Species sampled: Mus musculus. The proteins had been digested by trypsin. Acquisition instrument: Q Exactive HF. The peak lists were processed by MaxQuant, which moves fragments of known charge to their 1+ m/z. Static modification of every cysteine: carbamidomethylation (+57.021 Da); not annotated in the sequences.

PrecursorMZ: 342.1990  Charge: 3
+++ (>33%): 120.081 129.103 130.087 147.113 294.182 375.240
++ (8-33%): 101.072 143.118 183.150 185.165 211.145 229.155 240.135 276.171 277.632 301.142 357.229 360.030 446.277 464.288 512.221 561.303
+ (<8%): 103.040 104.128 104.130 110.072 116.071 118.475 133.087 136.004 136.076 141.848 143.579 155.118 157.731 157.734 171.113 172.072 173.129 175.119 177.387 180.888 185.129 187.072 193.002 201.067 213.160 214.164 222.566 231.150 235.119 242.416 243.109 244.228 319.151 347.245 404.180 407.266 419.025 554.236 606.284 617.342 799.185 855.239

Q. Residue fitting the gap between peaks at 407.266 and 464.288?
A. Observed 57.022, residue mass 57.021, matched to glycine (G).

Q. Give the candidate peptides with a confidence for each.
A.
1. KFVADGIFK | very strong, 99%

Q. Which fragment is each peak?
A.
y1 147.11
y2 294.18
y3 407.27
y4 464.29
b2 276.17
b3 375.24
b4 446.28
b5 561.30
y1-H2O 129.10
y1-NH3 130.09
b3-H2O 357.23
a3 347.25
internal VA-CO 143.12
internal VA 171.11
internal AD 187.07
immonium F 120.08

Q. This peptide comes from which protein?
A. Small ribosomal subunit protein uS3 (Rps3, P62908), residues 10 to 18.

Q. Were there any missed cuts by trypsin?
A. 1 (after K1).

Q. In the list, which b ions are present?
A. b2, b3, b4 and b5.